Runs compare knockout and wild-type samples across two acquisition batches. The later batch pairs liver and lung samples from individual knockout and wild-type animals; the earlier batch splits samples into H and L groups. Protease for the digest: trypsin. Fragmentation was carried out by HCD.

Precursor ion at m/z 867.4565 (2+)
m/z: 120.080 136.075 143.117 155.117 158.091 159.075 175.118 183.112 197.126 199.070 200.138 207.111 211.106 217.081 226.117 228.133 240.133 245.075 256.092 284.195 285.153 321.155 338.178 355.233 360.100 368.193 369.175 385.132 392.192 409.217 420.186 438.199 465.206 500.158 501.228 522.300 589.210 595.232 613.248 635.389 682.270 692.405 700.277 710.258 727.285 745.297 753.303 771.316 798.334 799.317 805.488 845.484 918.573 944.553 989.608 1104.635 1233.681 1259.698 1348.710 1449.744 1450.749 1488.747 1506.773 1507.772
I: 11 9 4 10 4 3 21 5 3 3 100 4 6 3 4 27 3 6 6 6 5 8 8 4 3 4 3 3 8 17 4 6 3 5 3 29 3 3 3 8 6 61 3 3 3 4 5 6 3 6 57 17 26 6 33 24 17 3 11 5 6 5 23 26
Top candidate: (+57.02)-GLGTDEDAIIGILAYR (prob. 0.50)
Marked peaks: 200.14: a(2), 692.41: y(6), 805.49: y(7), 989.61: y(9), 522.30: y(4), 228.13: b(2), 1507.77: y(14) iso1, 918.57: y(8), 1104.64: y(10), 1506.77: y(14), 175.12: y(1), 409.22: y(3), 1233.68: y(11), 1348.71: y(12), 136.08: immonium Y, 635.39: y(5), 338.18: y(2), 321.16: y(2)-17, 392.19: y(3)-17, 1450.75: y(13) iso1, 284.20: internal IIG, 245.08: internal DE, 1449.74: y(13), 285.15: b(3), 355.23: internal AIIG, 745.30: b(7), 158.09: y(1)-17, 368.19: b(4)-18, 727.29: b(7)-18, 501.23: b(5), 217.08: internal TD, 159.08: internal GT, 199.07: internal TD-18, 360.10: internal DED